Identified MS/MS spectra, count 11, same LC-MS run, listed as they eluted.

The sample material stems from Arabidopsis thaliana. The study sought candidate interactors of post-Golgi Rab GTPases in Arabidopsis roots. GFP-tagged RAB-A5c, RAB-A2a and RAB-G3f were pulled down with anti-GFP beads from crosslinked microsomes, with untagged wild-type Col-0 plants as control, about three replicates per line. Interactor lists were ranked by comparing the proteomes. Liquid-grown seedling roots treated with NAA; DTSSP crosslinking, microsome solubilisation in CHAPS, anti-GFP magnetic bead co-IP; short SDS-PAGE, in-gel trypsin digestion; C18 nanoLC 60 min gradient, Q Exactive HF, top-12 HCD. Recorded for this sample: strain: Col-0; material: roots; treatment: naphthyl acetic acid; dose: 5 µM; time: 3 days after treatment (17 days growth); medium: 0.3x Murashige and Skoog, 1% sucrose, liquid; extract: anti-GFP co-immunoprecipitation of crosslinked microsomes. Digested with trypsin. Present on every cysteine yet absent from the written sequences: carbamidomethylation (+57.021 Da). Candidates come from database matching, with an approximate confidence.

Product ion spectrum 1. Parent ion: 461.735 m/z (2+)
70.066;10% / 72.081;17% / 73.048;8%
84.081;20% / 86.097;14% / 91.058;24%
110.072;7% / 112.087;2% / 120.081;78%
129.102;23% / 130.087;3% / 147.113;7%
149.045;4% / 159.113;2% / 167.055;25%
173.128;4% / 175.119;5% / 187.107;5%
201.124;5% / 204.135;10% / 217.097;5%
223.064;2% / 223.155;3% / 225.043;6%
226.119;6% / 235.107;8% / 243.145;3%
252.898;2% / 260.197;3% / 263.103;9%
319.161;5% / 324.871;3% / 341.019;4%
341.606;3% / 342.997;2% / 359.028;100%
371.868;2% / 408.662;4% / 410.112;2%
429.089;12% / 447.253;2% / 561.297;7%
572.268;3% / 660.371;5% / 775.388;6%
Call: FDVNKDGK (prob. 0.99)
Cleavages seen: 7 of 7; Order not shown by the fragments: none
Annotated peaks:
| m/z | ion |
|---|---|
| 147.113 | y1 +K |
| 204.135 | y2 +G |
| 319.161 | y3 +D |
| 447.253 | y4 +K |
| 561.297 | y5 +N |
| 660.371 | y6 +V |
| 775.388 | y7 +D |
| 263.103 | b2 +FD |
| 129.102 | y1-H2O |
| 130.087 | y1-NH3 |
| 187.107 | y2-NH3 |
| 235.107 | a2 |
| 72.081 | imm(V) |
| 84.081 | imm(K-NH3) |
| 120.081 | imm(F) |

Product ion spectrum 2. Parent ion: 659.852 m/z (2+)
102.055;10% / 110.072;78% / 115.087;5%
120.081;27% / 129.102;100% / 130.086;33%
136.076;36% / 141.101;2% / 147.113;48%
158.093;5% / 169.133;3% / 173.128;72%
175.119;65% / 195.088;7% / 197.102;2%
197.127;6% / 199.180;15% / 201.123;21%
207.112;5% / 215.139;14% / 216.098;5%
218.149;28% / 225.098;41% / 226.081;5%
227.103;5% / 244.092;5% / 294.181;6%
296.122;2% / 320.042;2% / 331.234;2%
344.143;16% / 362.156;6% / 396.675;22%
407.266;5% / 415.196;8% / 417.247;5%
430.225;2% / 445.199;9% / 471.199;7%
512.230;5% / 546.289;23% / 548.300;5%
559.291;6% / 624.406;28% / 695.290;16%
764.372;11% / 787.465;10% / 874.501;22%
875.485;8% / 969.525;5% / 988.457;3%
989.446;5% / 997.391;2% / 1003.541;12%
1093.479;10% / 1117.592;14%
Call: SHHGFEPPVIAK (prob. 0.99)
Cleavages seen: 8 of 11; Order not shown by the fragments: S1-H2, G4-E6
Annotated peaks:
| m/z | ion |
|---|---|
| 147.113 | y1 +K |
| 218.149 | y2 +A |
| 331.234 | y3 +I |
| 624.406 | y6 +PPV |
| 225.098 | b2 +SH |
| 362.156 | b3 +H |
| 695.290 | b6 +GFE |
| 396.675 | b7 2+ +P |
| 445.199 | b8 2+ +P |
| 988.457 | b9 +V |
| 129.102 | y1-H2O |
| 130.086 | y1-NH3 |
| 201.123 | y2-NH3 |
| 344.143 | b3-H2O |
| 197.102 | a2 |
| 169.133 | int(PV-CO) |
| 195.088 | int(HG) |
| 197.127 | int(PV) |
| 227.103 | int(EP) |
| 294.181 | int(PPV) |
| 407.266 | int(PPVI) |
| 471.199 | int(HGFE) |
| 102.055 | imm(E) |
| 110.072 | imm(H) |
| 120.081 | imm(F) |

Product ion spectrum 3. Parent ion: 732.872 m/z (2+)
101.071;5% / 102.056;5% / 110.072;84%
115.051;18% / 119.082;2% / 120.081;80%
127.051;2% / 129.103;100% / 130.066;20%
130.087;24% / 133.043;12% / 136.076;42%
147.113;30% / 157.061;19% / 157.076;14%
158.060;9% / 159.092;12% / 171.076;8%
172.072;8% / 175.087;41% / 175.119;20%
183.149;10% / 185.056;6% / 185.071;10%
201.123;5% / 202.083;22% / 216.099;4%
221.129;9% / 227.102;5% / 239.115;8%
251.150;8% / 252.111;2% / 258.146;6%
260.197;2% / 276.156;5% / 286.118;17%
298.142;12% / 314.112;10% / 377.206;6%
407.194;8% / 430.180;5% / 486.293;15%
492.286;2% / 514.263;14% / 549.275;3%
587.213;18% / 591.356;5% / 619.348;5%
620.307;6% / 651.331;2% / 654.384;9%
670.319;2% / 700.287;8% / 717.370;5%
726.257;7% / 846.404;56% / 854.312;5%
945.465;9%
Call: KYDIVPEACEIK (prob. 0.99)
Cleavages seen: 7 of 11; Order not shown by the fragments: K1-D3, P6-E7, C9-E10
Annotated peaks:
| m/z | ion |
|---|---|
| 147.113 | y1 +K |
| 260.197 | y2 +I |
| 549.275 | y4 +CE |
| 620.307 | y5 +A |
| 846.404 | y7 +PE |
| 945.465 | y8 +V |
| 407.194 | b3 +KYD |
| 619.348 | b5 +IV |
| 129.103 | y1-H2O |
| 130.087 | y1-NH3 |
| 591.356 | a5 |
| 298.142 | int(PEA) |
| 587.213 | int(PEACE) |
| 102.056 | imm(E) |
| 133.043 | imm(C(cam)) |
| 136.076 | imm(Y) |

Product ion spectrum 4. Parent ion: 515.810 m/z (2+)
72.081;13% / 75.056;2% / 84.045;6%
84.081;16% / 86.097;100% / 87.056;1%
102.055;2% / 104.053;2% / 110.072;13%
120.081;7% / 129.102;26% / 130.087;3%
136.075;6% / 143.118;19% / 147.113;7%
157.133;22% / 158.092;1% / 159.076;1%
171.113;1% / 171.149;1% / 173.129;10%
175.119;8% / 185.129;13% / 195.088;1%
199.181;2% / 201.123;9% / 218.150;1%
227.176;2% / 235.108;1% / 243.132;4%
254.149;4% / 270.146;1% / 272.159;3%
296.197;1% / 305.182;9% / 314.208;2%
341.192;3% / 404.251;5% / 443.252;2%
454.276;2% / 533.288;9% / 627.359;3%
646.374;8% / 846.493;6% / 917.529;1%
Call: LASLIEVSAK (prob. 0.99)
Cleavages seen: 9 of 9; Order not shown by the fragments: none
Annotated peaks:
| m/z | ion |
|---|---|
| 147.113 | y1 +K |
| 218.150 | y2 +A |
| 305.182 | y3 +S |
| 404.251 | y4 +V |
| 533.288 | y5 +E |
| 646.374 | y6 +I |
| 846.493 | y8 +SL |
| 917.529 | y9 +A |
| 185.129 | b2 +LA |
| 272.159 | b3 +S |
| 627.359 | b6 +LIE |
| 129.102 | y1-H2O |
| 130.087 | y1-NH3 |
| 201.123 | y2-NH3 |
| 254.149 | b3-H2O |
| 157.133 | a2 |
| 159.076 | int(AS) |
| 199.181 | int(LI-CO) |
| 227.176 | int(LI) |
| 243.132 | int(IE) |
| 296.197 | int(SLI-H2O) |
| 314.208 | int(SLI) |
| 443.252 | int(SLIE) |
| 72.081 | imm(V) |
| 84.045 | imm(E-H2O) |
| 84.081 | imm(K-NH3) |
| 86.097 | imm(L/I) |
| 102.055 | imm(E) |

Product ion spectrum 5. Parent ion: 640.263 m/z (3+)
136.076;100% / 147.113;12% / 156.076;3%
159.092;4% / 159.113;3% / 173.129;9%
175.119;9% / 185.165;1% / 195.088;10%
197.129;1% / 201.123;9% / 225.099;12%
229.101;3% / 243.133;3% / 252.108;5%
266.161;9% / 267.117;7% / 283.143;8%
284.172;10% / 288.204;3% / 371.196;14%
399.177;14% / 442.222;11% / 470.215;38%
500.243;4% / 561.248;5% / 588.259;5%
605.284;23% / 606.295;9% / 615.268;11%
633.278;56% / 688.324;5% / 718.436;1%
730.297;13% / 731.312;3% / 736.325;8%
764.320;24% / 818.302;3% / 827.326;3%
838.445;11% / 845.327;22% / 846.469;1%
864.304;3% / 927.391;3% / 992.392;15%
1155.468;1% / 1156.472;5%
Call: HGGFAYMYFDDDESHK (prob. 0.99)
Cleavages seen: 13 of 15; Order not shown by the fragments: H1-G2, E13-S14
Annotated peaks:
| m/z | ion |
|---|---|
| 147.113 | y1 +K |
| 284.172 | y2 +H |
| 500.243 | y4 +ES |
| 615.268 | y5 +D |
| 730.297 | y6 +D |
| 845.327 | y7 +D |
| 992.392 | y8 +F |
| 1155.468 | y9 +Y |
| 195.088 | b2 +HG |
| 252.108 | b3 +G |
| 399.177 | b4 +F |
| 470.215 | b5 +A |
| 633.278 | b6 +Y |
| 764.320 | b7 +M |
| 927.391 | b8 +Y |
| 818.302 | b14 2+ |
| 266.161 | y2-H2O |
| 827.326 | y7-H2O |
| 442.222 | a5 |
| 605.284 | a6 |
| 736.325 | a7 |
| 225.099 | int(SH) |
| 136.076 | imm(Y) |

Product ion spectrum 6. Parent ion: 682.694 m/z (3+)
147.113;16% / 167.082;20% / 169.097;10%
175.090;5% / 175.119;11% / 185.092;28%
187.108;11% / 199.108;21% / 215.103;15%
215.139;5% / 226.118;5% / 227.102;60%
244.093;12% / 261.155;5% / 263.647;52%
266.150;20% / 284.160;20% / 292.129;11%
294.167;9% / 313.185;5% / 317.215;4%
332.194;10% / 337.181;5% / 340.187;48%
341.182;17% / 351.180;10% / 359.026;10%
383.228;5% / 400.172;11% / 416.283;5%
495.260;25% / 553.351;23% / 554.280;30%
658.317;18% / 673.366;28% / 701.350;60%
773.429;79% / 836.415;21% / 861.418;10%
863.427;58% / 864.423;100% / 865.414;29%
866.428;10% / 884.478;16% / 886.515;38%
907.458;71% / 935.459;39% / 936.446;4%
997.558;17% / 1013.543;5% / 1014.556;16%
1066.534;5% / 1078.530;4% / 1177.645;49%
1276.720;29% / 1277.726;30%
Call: VDQGSPSVVYQLGYHVGLK (prob. 0.99)
Cleavages seen: 10 of 18; Order not shown by the fragments: V1-D2, Q3-V8, G13-Y14, G17-L18
Annotated peaks:
| m/z | ion |
|---|---|
| 147.113 | y1 +K |
| 317.215 | y3 +GL |
| 416.283 | y4 +V |
| 553.351 | y5 +H |
| 773.429 | y7 +GY |
| 886.515 | y8 +L |
| 1014.556 | y9 +Q |
| 1177.645 | y10 +Y |
| 1276.720 | y11 +V |
| 215.103 | b2 +VD |
| 865.414 | b16 2+ |
| 997.558 | y9-NH3 |
| 187.108 | a2 |
| 266.150 | int(PSV-H2O) |
| 284.160 | int(PSV) |
| 383.228 | int(PSVV) |
| 1277.726 | y11 M+1 |

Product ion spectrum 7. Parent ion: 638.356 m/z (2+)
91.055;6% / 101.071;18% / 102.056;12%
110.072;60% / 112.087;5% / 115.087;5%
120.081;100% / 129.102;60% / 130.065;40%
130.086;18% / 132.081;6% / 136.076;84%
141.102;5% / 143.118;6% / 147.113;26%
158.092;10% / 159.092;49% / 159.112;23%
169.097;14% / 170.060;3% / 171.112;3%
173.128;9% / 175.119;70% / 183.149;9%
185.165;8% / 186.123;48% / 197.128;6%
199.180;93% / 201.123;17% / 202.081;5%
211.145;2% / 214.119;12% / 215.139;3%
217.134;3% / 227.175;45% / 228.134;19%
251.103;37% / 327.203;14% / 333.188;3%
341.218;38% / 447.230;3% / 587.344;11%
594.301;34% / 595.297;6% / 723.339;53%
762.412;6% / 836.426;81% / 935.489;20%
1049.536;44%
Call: LLNVLEFNSAR (prob. 0.99)
Cleavages seen: 8 of 10; Order not shown by the fragments: S9-A10
Annotated peaks:
| m/z | ion |
|---|---|
| 175.119 | y1 +R |
| 333.188 | y3 +SA |
| 447.230 | y4 +N |
| 594.301 | y5 +F |
| 723.339 | y6 +E |
| 836.426 | y7 +L |
| 935.489 | y8 +V |
| 1049.536 | y9 +N |
| 227.175 | b2 +LL |
| 341.218 | b3 +N |
| 158.092 | y1-NH3 |
| 199.180 | a2 |
| 186.123 | int(NV-CO) |
| 202.081 | int(NS) |
| 214.119 | int(NV) |
| 228.134 | int(LN) |
| 327.203 | int(LNV) |
| 102.056 | imm(E) |
| 112.087 | imm(R-NH3) |
| 120.081 | imm(F) |

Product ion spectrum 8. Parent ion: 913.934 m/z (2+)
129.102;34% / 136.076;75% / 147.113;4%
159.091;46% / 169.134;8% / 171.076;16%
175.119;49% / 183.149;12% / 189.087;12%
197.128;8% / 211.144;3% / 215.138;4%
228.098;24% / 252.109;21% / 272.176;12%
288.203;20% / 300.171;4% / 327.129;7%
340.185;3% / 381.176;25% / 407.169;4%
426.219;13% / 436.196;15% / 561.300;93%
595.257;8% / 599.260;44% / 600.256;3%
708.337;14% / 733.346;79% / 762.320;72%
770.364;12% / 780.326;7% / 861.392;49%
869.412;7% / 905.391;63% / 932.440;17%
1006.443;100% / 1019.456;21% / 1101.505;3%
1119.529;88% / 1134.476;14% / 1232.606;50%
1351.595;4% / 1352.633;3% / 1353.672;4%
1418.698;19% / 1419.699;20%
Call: TSGYWLLTGDGDGSELR (prob. 0.99)
Cleavages seen: 10 of 16; Order not shown by the fragments: T1-S2, G3-Y4, G9-D10, G11-D12, G13-E15
Annotated peaks:
| m/z | ion |
|---|---|
| 175.119 | y1 +R |
| 288.203 | y2 +L |
| 561.300 | y5 +GSE |
| 733.346 | y7 +GD |
| 905.391 | y9 +GD |
| 1006.443 | y10 +T |
| 1119.529 | y11 +L |
| 1232.606 | y12 +L |
| 1418.698 | y13 +W |
| 189.087 | b2 +TS |
| 595.257 | b5 +GYW |
| 708.337 | b6 +L |
| 1101.505 | y11-H2O |
| 171.076 | b2-H2O |
| 228.098 | b3-H2O |
| 197.128 | int(LT-H2O) |
| 215.138 | int(LT) |
| 272.176 | int(WL-CO) |
| 300.171 | int(WL) |
| 407.169 | int(GYW) |
| 136.076 | imm(Y) |
| 159.091 | imm(W) |
| 1419.699 | y13 M+1 |

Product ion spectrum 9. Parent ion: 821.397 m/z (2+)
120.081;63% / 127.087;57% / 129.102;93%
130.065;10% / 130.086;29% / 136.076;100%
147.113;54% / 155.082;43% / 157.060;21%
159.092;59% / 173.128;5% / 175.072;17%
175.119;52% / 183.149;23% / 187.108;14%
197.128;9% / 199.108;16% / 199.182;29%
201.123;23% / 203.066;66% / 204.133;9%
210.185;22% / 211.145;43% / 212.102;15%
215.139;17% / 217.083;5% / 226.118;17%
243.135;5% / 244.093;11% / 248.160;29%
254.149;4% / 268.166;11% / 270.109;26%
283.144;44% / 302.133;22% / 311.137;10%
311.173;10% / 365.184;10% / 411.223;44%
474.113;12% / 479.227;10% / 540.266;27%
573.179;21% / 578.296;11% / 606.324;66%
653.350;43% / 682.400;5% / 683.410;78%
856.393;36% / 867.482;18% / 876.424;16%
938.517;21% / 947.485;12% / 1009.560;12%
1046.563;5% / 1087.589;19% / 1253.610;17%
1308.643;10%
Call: SDVSDEAATILEYTK (prob. 0.99)
Cleavages seen: 10 of 14; Order not shown by the fragments: S1-D2, S4-E6, T9-I10
Annotated peaks:
| m/z | ion |
|---|---|
| 147.113 | y1 +K |
| 248.160 | y2 +T |
| 411.223 | y3 +Y |
| 540.266 | y4 +E |
| 653.350 | y5 +L |
| 867.482 | y7 +TI |
| 938.517 | y8 +A |
| 1009.560 | y9 +A |
| 203.066 | b2 +SD |
| 302.133 | b3 +V |
| 129.102 | y1-H2O |
| 130.086 | y1-NH3 |
| 175.072 | a2 |
| 136.076 | imm(Y) |

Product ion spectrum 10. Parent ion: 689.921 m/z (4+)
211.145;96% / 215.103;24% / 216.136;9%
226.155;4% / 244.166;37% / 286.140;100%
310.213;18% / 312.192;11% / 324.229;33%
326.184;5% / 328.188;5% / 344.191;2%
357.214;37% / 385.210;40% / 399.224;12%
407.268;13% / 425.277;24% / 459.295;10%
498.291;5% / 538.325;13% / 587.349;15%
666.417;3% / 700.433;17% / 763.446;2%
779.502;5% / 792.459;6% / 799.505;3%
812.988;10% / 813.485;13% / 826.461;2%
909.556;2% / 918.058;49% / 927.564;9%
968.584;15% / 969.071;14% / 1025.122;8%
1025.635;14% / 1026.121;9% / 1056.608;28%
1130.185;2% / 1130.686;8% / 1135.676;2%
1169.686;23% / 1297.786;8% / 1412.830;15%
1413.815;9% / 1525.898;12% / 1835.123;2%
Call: AVDVIPLLTPIVLDKIEQVIQSKPK (prob. 0.99)
Cleavages seen: 18 of 24; Order not shown by the fragments: A1-D3, P6-L7, P10-I11, S22-K23, P24-K25
Annotated peaks:
| m/z | ion |
|---|---|
| 244.166 | y2 +PK |
| 459.295 | y4 +SK |
| 587.349 | y5 +Q |
| 700.433 | y6 +I |
| 799.505 | y7 +V |
| 927.564 | y8 +Q |
| 1056.608 | y9 +E |
| 1169.686 | y10 +I |
| 1297.786 | y11 +K |
| 1412.830 | y12 +D |
| 1525.898 | y13 +L |
| 763.446 | y13 2+ |
| 812.988 | y14 2+ +V |
| 1835.123 | y16 +PI |
| 918.058 | y16 2+ |
| 968.584 | y17 2+ +T |
| 1025.122 | y18 2+ +L |
| 1130.185 | y20 2+ +PL |
| 286.140 | b3 +AVD |
| 385.210 | b4 +V |
| 498.291 | b5 +I |
| 226.155 | y2-H2O |
| 909.556 | y8-H2O |
| 357.214 | a4 |
| 211.145 | int(IP) |
| 215.103 | int(VD) |
| 216.136 | int(SK) |
| 310.213 | int(VIP) |
| 312.192 | int(LTP) |
| 324.229 | int(IPL) |
| 326.184 | int(QSK-H2O) |
| 328.188 | int(DVI) |
| 344.191 | int(QSK) |
| 425.277 | int(PLLT) |
| 538.325 | int(PIVLD) |
| 666.417 | int(PIVLDK) |
| 813.485 | y14 2+ M+1 |

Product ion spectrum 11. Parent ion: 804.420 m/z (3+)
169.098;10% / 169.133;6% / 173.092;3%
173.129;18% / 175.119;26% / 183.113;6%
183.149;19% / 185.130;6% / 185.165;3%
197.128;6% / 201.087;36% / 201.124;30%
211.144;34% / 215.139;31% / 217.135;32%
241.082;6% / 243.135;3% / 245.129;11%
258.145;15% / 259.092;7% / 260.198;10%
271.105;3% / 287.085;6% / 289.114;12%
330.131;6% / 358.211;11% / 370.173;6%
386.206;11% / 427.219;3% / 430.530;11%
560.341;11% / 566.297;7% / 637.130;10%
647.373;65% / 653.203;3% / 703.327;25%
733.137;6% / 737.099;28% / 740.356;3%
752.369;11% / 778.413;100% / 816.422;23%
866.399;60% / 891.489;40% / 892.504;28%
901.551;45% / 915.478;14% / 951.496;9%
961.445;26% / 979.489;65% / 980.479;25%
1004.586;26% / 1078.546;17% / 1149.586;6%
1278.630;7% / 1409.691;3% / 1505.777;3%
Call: YPISEFELVAEELLMSNSVIK (prob. 0.99)
Cleavages seen: 11 of 20; Order not shown by the fragments: Y1-E7, N17-V19, I20-K21
Annotated peaks:
| m/z | ion |
|---|---|
| 260.198 | y2 +IK |
| 560.341 | y5 +NSV |
| 647.373 | y6 +S |
| 778.413 | y7 +M |
| 891.489 | y8 +L |
| 1004.586 | y9 +L |
| 866.399 | b7 |
| 979.489 | b8 +L |
| 1078.546 | b9 +V |
| 1149.586 | b10 +A |
| 1278.630 | b11 +E |
| 215.139 | y4-NH3 2+ |
| 173.092 | int(AE-CO) |
| 173.129 | int(IS-CO) |
| 183.113 | int(IS-H2O) |
| 183.149 | int(PI-CO) |
| 201.087 | int(AE) |
| 201.124 | int(IS) |
| 211.144 | int(PI) |
| 241.082 | int(EE-H2O) |
| 243.135 | int(EL) |
| 259.092 | int(EE) |
| 271.105 | int(SNS-H2O) |
| 289.114 | int(SNS) |
| 330.131 | int(AEE) |
| 427.219 | int(PISE) |
| 703.327 | int(PISEFE) |